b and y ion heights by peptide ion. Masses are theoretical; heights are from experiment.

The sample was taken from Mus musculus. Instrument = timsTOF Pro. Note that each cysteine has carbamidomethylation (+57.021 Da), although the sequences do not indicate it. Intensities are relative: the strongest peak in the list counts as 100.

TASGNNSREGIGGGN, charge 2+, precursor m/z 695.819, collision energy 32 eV
304.125; 100 y4,
417.209; 92 y5,
474.231; 55 y6,
545.231; 72 b6,
603.273; 69 y7,
759.374; 61 y8,
788.365; 97 b8,
846.406; 78 y9,
917.407; 44 b9,
960.449; 50 y10,
974.429; 69 b10,
1074.492; 34 y11,
1087.513; 78 b11

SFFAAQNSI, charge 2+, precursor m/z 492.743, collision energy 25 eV
333.177; 52 y3,
382.176; 55 b3,
453.213; 100 b4,
461.235; 25 y4,
524.250; 59 b5,
532.273; 74 y5,
603.310; 32 y6,
652.309; 88 b6,
750.378; 50 y7,
766.352; 69 b7,
853.384; 48 b8

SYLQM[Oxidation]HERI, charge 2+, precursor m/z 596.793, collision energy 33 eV
364.187; 30 b3,
417.246; 11 y3,
492.245; 30 b4,
554.305; 58 y4,
639.281; 32 b5,
701.340; 61 y5,
776.340; 13 b6,
829.398; 100 y6,
905.382; 22 b7,
942.483; 53 y7